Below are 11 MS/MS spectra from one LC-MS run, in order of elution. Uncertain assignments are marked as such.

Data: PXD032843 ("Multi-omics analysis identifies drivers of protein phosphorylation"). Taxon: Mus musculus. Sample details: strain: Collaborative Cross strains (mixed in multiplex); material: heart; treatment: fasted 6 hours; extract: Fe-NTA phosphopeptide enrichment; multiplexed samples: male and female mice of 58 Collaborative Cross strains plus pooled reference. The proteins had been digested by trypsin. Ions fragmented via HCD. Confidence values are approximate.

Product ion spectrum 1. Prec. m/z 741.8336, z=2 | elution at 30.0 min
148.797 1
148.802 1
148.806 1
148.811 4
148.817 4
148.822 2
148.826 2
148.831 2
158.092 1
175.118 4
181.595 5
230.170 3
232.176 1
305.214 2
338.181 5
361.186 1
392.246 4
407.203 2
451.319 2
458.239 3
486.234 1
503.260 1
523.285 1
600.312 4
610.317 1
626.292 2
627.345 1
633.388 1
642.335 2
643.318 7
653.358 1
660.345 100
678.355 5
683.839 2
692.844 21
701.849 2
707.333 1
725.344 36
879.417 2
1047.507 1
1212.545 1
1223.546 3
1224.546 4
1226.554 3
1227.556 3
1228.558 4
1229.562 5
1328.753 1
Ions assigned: {"y1-17": 158.092, "y1": 175.118, "cleaved tag": 305.214, "y2": 338.181, "b1": 392.246, "y3-98": 407.203, "b2": 523.285, "b3": 610.317, "y6-98": 660.345, "precursor-98^2": 692.844, "b4-18": 707.333, "b4": 725.344, "b6": 879.417, "b8-98": 1047.507}
Putative peptide: [+304.2071]-SMSDPGVS[+79.9663]YR
Probability correct: 0.99
Next best: none found
Chemical formula: C53[13C]7H97N14[15N]2O23PS
Precursor mass error: -1.3 ppm
Share of listed intensity explained: 68%
Measured neutral mass: 1481.653 Da

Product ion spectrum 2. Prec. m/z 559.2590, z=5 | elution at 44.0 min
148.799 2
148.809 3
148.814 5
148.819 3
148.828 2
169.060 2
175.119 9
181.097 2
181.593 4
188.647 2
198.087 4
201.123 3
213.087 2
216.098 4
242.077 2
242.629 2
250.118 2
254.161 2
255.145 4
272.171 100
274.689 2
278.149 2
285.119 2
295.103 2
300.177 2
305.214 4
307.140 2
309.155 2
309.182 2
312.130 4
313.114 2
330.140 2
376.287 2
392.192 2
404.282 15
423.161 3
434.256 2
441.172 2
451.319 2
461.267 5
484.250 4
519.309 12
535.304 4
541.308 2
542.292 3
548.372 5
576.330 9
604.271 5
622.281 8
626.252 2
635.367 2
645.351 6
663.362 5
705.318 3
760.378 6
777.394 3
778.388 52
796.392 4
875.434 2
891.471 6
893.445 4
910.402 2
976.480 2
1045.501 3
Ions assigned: {"y1": 175.119, "internal-NT-18": 198.087, "internal-PD": 213.087, "internal-NT": 216.098, "y4^2": 242.629, "y2-18": 254.161, "y2-17": 255.145, "y2": 272.171, "cleaved tag": 305.214, "internal-PPN": 309.155, "a1": 376.287, "b1": 404.282, "y4": 484.250, "b2": 519.309, "b3": 576.330, "internal-PPNTPD": 622.281, "a4": 635.367, "b4-18": 645.351, "b4": 663.362, "b5-18": 760.378, "b5": 778.388, "y7": 796.392, "y8-18": 875.434, "b6": 891.471, "y8": 893.445, "y9-18": 976.480}
Putative peptide: [+304.2071]-VDGSN[+0.9840]LEGGS[+79.9663]QQGPSTPPNTPDPR
Probability correct: 0.90
Next best: none found
Chemical formula: C106[13C]7H180N31[15N]2O47P
Precursor mass error: -1.3 ppm
Share of listed intensity explained: 72%
Measured neutral mass: 2791.259 Da

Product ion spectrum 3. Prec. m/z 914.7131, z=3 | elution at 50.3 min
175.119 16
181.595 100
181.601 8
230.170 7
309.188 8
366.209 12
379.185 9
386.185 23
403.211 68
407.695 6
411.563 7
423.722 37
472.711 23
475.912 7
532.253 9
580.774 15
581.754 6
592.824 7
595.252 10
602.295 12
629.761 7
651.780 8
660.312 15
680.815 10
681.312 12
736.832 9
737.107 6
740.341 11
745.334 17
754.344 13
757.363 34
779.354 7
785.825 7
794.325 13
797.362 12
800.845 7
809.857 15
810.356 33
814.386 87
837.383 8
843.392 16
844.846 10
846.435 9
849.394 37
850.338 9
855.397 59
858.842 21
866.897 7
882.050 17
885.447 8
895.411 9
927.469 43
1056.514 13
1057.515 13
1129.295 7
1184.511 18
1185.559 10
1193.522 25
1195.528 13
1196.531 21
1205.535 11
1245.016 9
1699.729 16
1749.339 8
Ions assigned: {"y1": 175.119, "y7^2": 379.185, "y3-17": 386.185, "y3": 403.211, "y8^2": 407.695, "y4": 532.253, "b9-98^2": 629.761, "y6": 660.312, "y14^2": 736.832, "y7-17": 740.341, "y7": 757.363, "b12-98^2": 794.325, "y8-17": 797.362, "y8": 814.386, "b13-98^2": 858.842, "y9": 927.469, "y10": 1056.514, "y10 M+1": 1057.515, "y11": 1185.559, "y17-18": 1699.729}
Putative peptide: [+304.2071]-RS[+79.9663]S[+79.9663]NN[+0.9840]GGMSAEEEIGPGAEPMR as its M+1 isotope
Probability correct: 0.75
Next best: [+304.2071]-RS[+79.9663]S[+79.9663]N[+0.9840]NGGMSAEEEIGPGAEPMR as its M+1 isotope, 0.15
Measured neutral mass: 2741.117 Da (M+1 peak)

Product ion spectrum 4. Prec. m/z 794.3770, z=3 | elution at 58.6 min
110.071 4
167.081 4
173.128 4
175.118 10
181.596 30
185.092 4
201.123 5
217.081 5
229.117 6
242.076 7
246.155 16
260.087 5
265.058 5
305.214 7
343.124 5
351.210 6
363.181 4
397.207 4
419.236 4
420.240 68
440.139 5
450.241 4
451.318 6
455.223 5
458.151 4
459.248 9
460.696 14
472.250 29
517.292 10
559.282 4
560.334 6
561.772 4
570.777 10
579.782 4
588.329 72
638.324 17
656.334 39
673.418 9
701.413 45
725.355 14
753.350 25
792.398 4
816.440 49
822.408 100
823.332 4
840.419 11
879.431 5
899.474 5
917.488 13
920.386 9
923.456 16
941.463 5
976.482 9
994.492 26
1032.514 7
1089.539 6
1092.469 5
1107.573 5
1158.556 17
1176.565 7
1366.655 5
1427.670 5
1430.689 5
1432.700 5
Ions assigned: {"internal-PS-18": 167.081, "internal-SL-28": 173.128, "y1": 175.118, "internal-PS": 185.092, "internal-SL": 201.123, "internal-DT": 217.081, "internal-LD": 229.117, "internal-N[+0.9840]GS-18": 242.076, "y2": 246.155, "internal-N[+0.9840]GS": 260.087, "internal-PS[+79.9663]": 265.058, "cleaved tag": 305.214, "y7-98^2": 363.181, "internal-PALD": 397.207, "b1": 420.240, "y4-17": 455.223, "y8^2": 460.696, "y4": 472.250, "b2": 517.292, "y5": 559.282, "a3": 560.334, "b3": 588.329, "y6-18": 638.324, "y6": 656.334, "a4": 673.418, "b4": 701.413, "y7-98": 725.355, "b5": 816.440, "y8-98": 822.408, "y7": 823.332, "b6-18": 899.474, "b6": 917.488, "y8": 920.386, "y9-98": 923.456, "y10-98": 994.492, "b7": 1032.514, "b8": 1089.539, "y10": 1092.469, "y11-98": 1107.573, "b9-18": 1158.556, "b9": 1176.565, "y14-98": 1366.655}
Putative peptide: [+304.2071]-DPALDTN[+0.9840]GSLATPS[+79.9663]PSPEAR
Probability correct: 0.90
Next best: none found
Chemical formula: C91[13C]7H159N24[15N]2O40P
Precursor mass error: -1.2 ppm
Share of listed intensity explained: 80%
Measured neutral mass: 2380.109 Da

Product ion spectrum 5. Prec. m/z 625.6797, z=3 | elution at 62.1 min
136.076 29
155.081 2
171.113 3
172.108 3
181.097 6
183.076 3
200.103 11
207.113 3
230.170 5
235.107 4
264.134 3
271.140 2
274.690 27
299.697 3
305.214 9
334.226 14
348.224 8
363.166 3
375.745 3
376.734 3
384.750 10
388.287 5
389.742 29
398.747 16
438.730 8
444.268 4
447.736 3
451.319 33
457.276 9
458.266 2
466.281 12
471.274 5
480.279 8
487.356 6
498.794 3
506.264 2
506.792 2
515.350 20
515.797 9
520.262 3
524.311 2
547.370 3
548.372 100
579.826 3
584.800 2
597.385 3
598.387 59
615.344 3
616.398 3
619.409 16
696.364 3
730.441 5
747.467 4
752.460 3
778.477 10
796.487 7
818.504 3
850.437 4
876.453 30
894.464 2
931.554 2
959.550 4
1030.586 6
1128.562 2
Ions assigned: {"immonium Y": 136.076, "internal-AQ-28": 172.108, "internal-AQ": 200.103, "internal-YA-28": 207.113, "internal-YA": 235.107, "internal-AQA": 271.140, "y2^2": 274.690, "cleaved tag": 305.214, "internal-YAQ": 363.166, "y1": 451.319, "a2": 487.356, "b2": 515.350, "y2": 548.372, "b3-98": 598.387, "y3": 619.409, "b3": 696.364, "y4-17": 730.441, "y4": 747.467, "b5-98": 796.487, "y5": 818.504, "b5-18": 876.453, "b5": 894.464, "b6-98": 959.550, "b7-98": 1030.586, "b7": 1128.562}
Putative peptide: [+304.2071]-PLT[+79.9663]PTYAQAPK[+304.2071]
Probability correct: 0.99
Next best: none found
Chemical formula: C71[13C]14H138N15[15N]4O25P
Precursor mass error: -1.5 ppm
Share of listed intensity explained: 64%
Measured neutral mass: 1874.017 Da

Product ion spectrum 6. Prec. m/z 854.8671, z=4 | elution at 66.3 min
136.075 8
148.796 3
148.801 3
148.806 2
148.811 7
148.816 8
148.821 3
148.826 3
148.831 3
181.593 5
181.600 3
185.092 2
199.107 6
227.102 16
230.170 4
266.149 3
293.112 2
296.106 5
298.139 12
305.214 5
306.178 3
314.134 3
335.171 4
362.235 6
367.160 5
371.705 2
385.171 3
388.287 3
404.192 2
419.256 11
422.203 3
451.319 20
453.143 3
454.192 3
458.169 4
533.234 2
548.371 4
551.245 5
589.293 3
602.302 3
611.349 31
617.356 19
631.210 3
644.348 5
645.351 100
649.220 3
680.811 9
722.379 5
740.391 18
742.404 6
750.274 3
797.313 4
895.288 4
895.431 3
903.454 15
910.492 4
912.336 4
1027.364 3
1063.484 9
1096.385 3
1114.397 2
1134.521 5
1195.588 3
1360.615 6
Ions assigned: {"immonium Y": 136.075, "internal-SP": 185.092, "internal-PE-28": 199.107, "internal-PE": 227.102, "internal-PPA": 266.149, "internal-YE": 293.112, "internal-PEA": 298.139, "cleaved tag": 305.214, "y2^2": 306.178, "internal-SPE": 314.134, "b1": 362.235, "internal-SPEA": 385.171, "b2": 419.256, "y1": 451.319, "internal-C[+57.0215]YE": 453.143, "internal-PEAC[+57.0215]": 458.169, "y2": 611.349, "a4": 617.356, "b4": 645.351, "internal-PPAS[+79.9663]SE": 649.220, "y8^2": 680.811, "y3-18": 722.379, "y3": 740.391, "b5": 742.404, "internal-PEAC[+57.0215]YE": 750.274, "y4": 903.454, "b7": 910.492, "y5": 1063.484, "y6": 1134.521, "b10-98": 1195.588, "y8": 1360.615}
Putative peptide: [+304.2071]-GGPEPPAS[+79.9663]SEMDDN[+0.9840]SLSPEAC[+57.0215]YEC[+57.0215]K[+304.2071]
Probability correct: 0.60
Next best: [+304.2071]-GGPEPPASSEMDDNSLS[+79.9663]PEAC[+57.0215]YEC[+57.0215]K[+304.2071] as its M+1 isotope, 0.15; [+304.2071]-GGPEPPAS[+79.9663]SEMDDNSLSPEAC[+57.0215]YEC[+57.0215]K[+304.2071] as its M+1 isotope, 0.05; [+304.2071]-GGPEPPASS[+79.9663]EMDDNSLSPEAC[+57.0215]YEC[+57.0215]K[+304.2071] as its M+1 isotope, 0.05
Measured neutral mass: 3415.439 Da

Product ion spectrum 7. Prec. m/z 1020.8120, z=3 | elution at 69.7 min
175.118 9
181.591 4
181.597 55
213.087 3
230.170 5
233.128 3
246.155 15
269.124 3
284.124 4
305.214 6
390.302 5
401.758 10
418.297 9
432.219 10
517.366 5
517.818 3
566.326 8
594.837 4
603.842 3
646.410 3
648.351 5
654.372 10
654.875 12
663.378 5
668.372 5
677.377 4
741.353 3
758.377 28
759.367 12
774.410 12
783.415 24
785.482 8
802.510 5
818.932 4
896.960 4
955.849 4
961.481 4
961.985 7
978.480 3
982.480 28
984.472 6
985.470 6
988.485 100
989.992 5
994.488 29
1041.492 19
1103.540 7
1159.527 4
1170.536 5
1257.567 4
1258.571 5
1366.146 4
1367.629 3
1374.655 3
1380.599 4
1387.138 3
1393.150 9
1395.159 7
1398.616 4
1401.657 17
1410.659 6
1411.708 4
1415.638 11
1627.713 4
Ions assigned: {"y1": 175.118, "y2": 246.155, "internal-PDA": 284.124, "cleaved tag": 305.214, "a1": 390.302, "b4^2": 401.758, "b1": 418.297, "y4": 432.219, "b2": 517.366, "b7-98^2": 566.326, "b8-98^2": 594.837, "b3": 646.410, "b9-98^2": 668.372, "y7-17": 741.353, "y7": 758.377, "b11-98^2": 774.410, "b4-17": 785.482, "b4": 802.510, "b14-98^2": 896.960, "b15-98^2": 961.481, "b15-98^2 M+1": 961.985, "y9": 984.472, "y9 M+1": 985.470, "b16-98^2": 989.992, "y10": 1041.492, "y11": 1170.536, "y12": 1257.567, "y12 M+1": 1258.571, "y14-17": 1398.616, "y14": 1415.638, "y16": 1627.713}
Putative peptide: [+304.2071]-IVERPYS[+79.9663]GFPDASSEGPEPTQGEAR
Probability correct: 0.99
Next best: none found
Chemical formula: C123[13C]7H200N33[15N]2O48P
Precursor mass error: -1.8 ppm
Share of listed intensity explained: 37%
Measured neutral mass: 3059.414 Da

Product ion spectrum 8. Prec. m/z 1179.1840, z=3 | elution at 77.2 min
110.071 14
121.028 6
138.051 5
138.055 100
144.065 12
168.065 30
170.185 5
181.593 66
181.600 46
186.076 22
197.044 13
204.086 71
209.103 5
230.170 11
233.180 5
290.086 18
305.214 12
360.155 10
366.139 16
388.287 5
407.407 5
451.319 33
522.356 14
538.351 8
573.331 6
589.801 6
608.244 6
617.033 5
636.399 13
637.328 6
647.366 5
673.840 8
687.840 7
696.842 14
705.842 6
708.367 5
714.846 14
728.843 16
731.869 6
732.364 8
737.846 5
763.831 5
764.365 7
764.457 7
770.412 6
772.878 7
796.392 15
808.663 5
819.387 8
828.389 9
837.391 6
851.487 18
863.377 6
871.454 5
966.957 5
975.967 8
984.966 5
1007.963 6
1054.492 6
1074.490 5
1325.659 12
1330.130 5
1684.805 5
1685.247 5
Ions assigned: {"immonium H": 110.071, "cleaved tag": 305.214, "y1": 451.319, "y2": 522.356, "b3-64": 573.331, "y8^2": 589.801, "y3": 636.399, "b3": 637.328, "b4": 708.367, "y4": 764.457, "y5": 851.487, "y16^2": 1054.492, "y9": 1325.659, "y12": 1684.805}
Putative peptide: [+304.2071]-M[+15.9949]GQAGS[+79.9663]TIS[+79.9663]NSHAQPFDFPDDSQNAK[+304.2071] as its M+1 isotope
Probability correct: 0.25
Next best: [+304.2071]-M[+15.9949]GQAGS[+79.9663]T[+79.9663]ISNSHAQPFDFPDDSQNAK[+304.2071] as its M+1 isotope, 0.20; [+304.2071]-M[+15.9949]GQAGS[+79.9663]TISNS[+79.9663]HAQPFDFPDDSQNAK[+304.2071] as its M+1 isotope, 0.15; [+304.2071]-M[+15.9949]GQAGST[+79.9663]IS[+79.9663]N[+0.9840]SHAQPFDFPDDSQNAK[+304.2071], 0.10
Measured neutral mass: 3534.530 Da (M+1 peak)

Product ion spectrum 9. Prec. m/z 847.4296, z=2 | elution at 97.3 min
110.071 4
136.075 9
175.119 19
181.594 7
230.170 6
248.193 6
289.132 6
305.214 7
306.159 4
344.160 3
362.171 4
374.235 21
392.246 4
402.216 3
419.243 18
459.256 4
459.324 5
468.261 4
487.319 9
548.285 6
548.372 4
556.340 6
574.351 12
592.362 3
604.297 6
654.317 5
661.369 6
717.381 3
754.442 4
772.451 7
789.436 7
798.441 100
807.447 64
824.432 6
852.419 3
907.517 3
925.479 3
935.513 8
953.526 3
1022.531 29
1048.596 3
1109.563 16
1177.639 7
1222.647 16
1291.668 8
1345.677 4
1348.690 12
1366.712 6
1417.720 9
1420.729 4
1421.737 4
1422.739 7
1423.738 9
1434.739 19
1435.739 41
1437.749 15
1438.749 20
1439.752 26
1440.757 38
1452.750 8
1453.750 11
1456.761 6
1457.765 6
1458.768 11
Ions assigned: {"immonium Y": 136.075, "y1": 175.119, "y2-17": 289.132, "cleaved tag": 305.214, "y2": 306.159, "internal-PTY-18": 344.160, "internal-PTY": 362.171, "y3-17": 402.216, "y3": 419.243, "b2-98": 487.319, "y4": 548.285, "b3-98": 574.351, "internal-PTYIE": 604.297, "b3-18": 654.317, "y5": 661.369, "internal-PTYIEL": 717.381, "b5-98": 772.451, "precursor-98^2": 798.441, "y6": 824.432, "b5-18": 852.419, "y7": 925.479, "b6-98": 935.513, "y8": 1022.531, "b7-98": 1048.596, "y9": 1109.563, "b8-98": 1177.639, "y10": 1222.647}
Putative peptide: [+304.2071]-S[+79.9663]LSPTYIELMR
Probability correct: 0.99
Next best: none found
Chemical formula: C66[13C]7H122N15[15N]2O24PS
Precursor mass error: -2.1 ppm
Share of listed intensity explained: 43%
Measured neutral mass: 1692.845 Da

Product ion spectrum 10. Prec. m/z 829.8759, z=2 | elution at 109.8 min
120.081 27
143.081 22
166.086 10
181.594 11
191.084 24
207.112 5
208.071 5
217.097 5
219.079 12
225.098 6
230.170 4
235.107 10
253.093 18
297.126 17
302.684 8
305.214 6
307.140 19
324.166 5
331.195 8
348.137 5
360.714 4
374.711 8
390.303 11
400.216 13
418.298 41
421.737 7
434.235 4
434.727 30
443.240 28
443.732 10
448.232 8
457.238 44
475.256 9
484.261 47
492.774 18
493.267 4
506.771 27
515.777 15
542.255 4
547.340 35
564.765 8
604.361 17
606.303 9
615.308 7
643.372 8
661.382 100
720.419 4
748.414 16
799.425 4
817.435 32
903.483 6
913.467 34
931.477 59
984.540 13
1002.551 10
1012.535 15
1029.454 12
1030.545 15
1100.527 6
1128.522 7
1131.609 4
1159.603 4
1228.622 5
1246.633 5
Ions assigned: {"immonium F": 120.081, "y1": 166.086, "internal-SM-28": 191.084, "internal-FS-28": 207.112, "internal-FS-18": 217.097, "internal-SM": 219.079, "internal-FS": 235.107, "y2": 297.126, "cleaved tag": 305.214, "a1": 390.303, "b1": 418.298, "b2": 547.340, "b3": 604.361, "b4-18": 643.372, "b4": 661.382, "a5": 720.419, "b5": 748.414, "b6-98": 817.435, "b7-98": 931.477, "b7": 1029.454, "b8-98": 1030.545, "a8": 1100.527, "b8": 1128.522}
Putative peptide: [+304.2071]-IEGGSS[+79.9663]NVFSMF
Probability correct: 0.98
Next best: none found
Chemical formula: C64[13C]7H109N14[15N]2O25PS
Precursor mass error: -0.7 ppm
Share of listed intensity explained: 48%
Measured neutral mass: 1657.737 Da

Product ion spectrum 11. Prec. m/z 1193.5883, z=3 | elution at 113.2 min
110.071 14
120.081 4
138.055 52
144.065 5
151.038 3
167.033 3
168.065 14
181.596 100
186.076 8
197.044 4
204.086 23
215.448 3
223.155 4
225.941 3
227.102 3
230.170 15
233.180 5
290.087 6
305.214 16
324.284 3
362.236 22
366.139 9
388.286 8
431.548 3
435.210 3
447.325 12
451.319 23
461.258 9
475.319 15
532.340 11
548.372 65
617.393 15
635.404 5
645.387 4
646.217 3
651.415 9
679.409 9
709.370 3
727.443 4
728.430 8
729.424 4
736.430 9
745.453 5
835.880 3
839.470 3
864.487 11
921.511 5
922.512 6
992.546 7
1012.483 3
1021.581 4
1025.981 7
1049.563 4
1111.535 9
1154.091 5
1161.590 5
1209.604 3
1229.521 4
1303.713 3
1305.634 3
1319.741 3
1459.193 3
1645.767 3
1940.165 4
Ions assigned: {"immonium H": 110.071, "immonium F": 120.081, "cleaved tag": 305.214, "b1": 362.236, "a2": 447.325, "y1": 451.319, "b2": 475.319, "b3": 532.340, "y2": 548.372, "y3-98": 617.393, "a4": 651.415, "b4": 679.409, "b5": 736.430, "y4-98": 745.453, "b6": 864.487, "b7": 921.511, "b8": 992.546, "b9": 1049.563, "b10": 1209.604}
Putative peptide: [+304.2071]-GIGFGQGAGC[+57.0215]LSTDTGEHLGLQFQQS[+79.9663]PK[+304.2071]
Probability correct: 0.85
Next best: [+304.2071]-GIGFGQGAGC[+57.0215]LS[+79.9663]TDTGEHLGLQFQQSPK[+304.2071], 0.10
The doubt is over which residue is modified.
Chemical formula: C140[13C]14H243N38[15N]4O51PS
Precursor mass error: -2.5 ppm
Share of listed intensity explained: 40%
Measured neutral mass: 3577.743 Da